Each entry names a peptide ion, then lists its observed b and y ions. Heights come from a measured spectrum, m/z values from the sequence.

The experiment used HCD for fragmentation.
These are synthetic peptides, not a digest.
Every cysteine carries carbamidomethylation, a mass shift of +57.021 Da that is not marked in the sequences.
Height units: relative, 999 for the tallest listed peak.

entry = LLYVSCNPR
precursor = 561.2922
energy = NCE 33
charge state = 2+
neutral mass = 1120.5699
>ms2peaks
[175.12, 85] <y1>
[227.18, 354] <b2>
[272.17, 80] <y2>
[317.14, 10] <y5++>
[366.68, 11] <y6++>
[386.21, 27] <y3>
[390.24, 84] <b3>
[546.25, 91] <y4>
[633.28, 779] <y5>
[732.35, 573] <y6>
[736.37, 19] <b6>
[895.41, 999] <y7>
[1008.49, 105] <y8>
$$$$

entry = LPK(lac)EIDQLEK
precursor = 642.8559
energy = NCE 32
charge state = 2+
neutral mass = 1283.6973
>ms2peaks
[147.11, 222] <y1>
[211.14, 41] <b2>
[276.16, 92] <y2>
[327.20, 8] <b5++>
[373.21, 46] <y6++>
[384.71, 3] <b6++>
[389.24, 59] <y3>
[411.26, 122] <b3>
[537.79, 54] <y8++>
[540.30, 72] <b4>
[586.31, 999] <y9++>
[632.33, 49] <y5>
[653.39, 24] <b5>
[745.41, 56] <y6>
[768.41, 34] <b6>
[874.45, 138] <y7>
[896.47, 27] <b7>
[1009.56, 3] <b8>
[1074.57, 142] <y8>
[1171.62, 59] <y9>
$$$$

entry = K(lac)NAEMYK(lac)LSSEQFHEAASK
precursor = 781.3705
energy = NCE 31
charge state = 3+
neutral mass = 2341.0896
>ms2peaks
[147.11, 999] <y1>
[234.14, 580] <y2>
[253.13, 47] <y5++>
[315.17, 819] <b2>
[321.66, 68] <y6++>
[376.22, 312] <y4>
[386.20, 593] <b3>
[405.18, 27] <b6++>
[505.24, 514] <b7++>
[515.25, 147] <b4>
[523.75, 189] <y9++>
[567.26, 271] <y10++>
[610.78, 161] <y11++>
[642.32, 282] <y6>
[667.32, 424] <y12++>
[767.38, 538] <y13++>
[777.36, 52] <b12++>
[809.35, 42] <b6>
[848.91, 45] <y14++>
[850.90, 199] <b13++>
[914.43, 220] <y15++>
[919.42, 33] <b14++>
[1009.47, 198] <b7>
[1014.47, 127] <y17++>
[1019.46, 30] <b16++>
[1046.49, 208] <y9>
[1054.98, 80] <b17++>
[1071.49, 151] <y18++>
[1098.50, 16] <b18++>
[1122.55, 218] <b8>
[1133.52, 395] <y10>
[1209.58, 41] <b9>
[1220.55, 624] <y11>
[1333.64, 354] <y12>
[1533.75, 34] <y13>
[1553.72, 43] <b12>
[1696.82, 16] <y14>
$$$$

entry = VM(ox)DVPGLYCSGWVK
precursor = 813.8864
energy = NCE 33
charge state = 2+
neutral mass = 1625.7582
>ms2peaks
[147.11, 82] <y1>
[246.18, 45] <y2>
[247.11, 350] <b2>
[362.14, 999] <b3>
[432.26, 19] <y3>
[461.21, 93] <b4>
[489.28, 43] <y4>
[558.26, 32] <b5>
[576.31, 67] <y5>
[728.36, 33] <b7>
[1069.51, 34] <y9>
[1166.57, 103] <y10>
$$$$

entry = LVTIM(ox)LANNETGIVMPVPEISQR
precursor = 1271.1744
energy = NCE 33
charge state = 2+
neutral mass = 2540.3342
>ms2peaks
[175.12, 217] <y1>
[213.16, 77] <b2>
[303.18, 33] <y2>
[314.21, 101] <b3>
[390.21, 160] <y3>
[427.29, 38] <b4>
[503.29, 148] <y4>
[574.33, 69] <b5>
[687.41, 34] <b6>
[729.39, 856] <y6>
[835.43, 40] <y15++>
[892.45, 84] <y16++>
[925.51, 999] <y8>
[1056.55, 648] <y9>
[1115.58, 31] <b10>
[1155.62, 386] <y10>
[1268.70, 73] <y11>
[1325.72, 255] <y12>
[1426.77, 249] <y13>
[1555.81, 145] <y14>
[1669.86, 136] <y15>
[1783.90, 128] <y16>
[1854.94, 127] <y17>
$$$$

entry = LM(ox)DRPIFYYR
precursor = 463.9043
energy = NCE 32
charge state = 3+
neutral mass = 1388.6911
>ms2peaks
[175.12, 999] <y1>
[251.13, 8] <y3++>
[261.13, 106] <b2>
[315.16, 303] <b5++>
[338.18, 86] <y2>
[429.73, 96] <y6++>
[445.23, 451] <b7++>
[501.25, 165] <y3>
[507.78, 54] <y7++>
[532.25, 41] <b4>
[565.29, 816] <y8++>
[629.31, 114] <b5>
[638.81, 730] <y9++>
[648.31, 259] <y4>
[761.40, 247] <y5>
[858.45, 179] <y6>
$$$$

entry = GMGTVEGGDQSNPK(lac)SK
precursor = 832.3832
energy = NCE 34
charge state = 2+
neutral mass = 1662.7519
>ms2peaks
[147.11, 214] <y1>
[234.14, 47] <y2>
[246.09, 711] <b3>
[347.14, 314] <b4>
[434.26, 144] <y3>
[575.25, 428] <b6>
[759.33, 297] <b15++>
[1089.52, 999] <y10>
[1317.63, 189] <y12>
[1418.68, 78] <y13>
$$$$

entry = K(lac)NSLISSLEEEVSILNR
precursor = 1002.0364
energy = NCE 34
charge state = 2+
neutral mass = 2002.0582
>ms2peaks
[175.12, 99] <y1>
[289.16, 55] <y2>
[315.17, 471] <b2>
[402.20, 392] <b3>
[402.25, 129] <y3>
[515.28, 120] <b4>
[515.33, 52] <y4>
[602.36, 167] <y5>
[628.37, 29] <b5>
[701.36, 6] <b12++>
[701.43, 107] <y6>
[715.40, 11] <b6>
[830.47, 118] <y7>
[959.52, 168] <y8>
[1088.56, 266] <y9>
[1201.64, 173] <y10>
[1288.67, 309] <y11>
[1302.64, 5] <b11>
[1375.71, 999] <y12>
[1488.79, 405] <y13>
[1601.87, 99] <y14>
[1688.91, 137] <y15>
[1802.95, 25] <y16>
$$$$

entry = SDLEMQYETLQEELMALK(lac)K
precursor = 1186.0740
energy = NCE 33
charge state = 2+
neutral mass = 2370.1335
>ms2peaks
[316.15, 697] <b3>
[347.23, 999] <y2>
[445.19, 820] <b4>
[460.31, 765] <y3>
[531.35, 904] <y4>
[662.39, 547] <y5>
[775.47, 420] <y6>
[1033.56, 522] <y8>
[1375.75, 949] <y11>
[1667.86, 407] <y13>
$$$$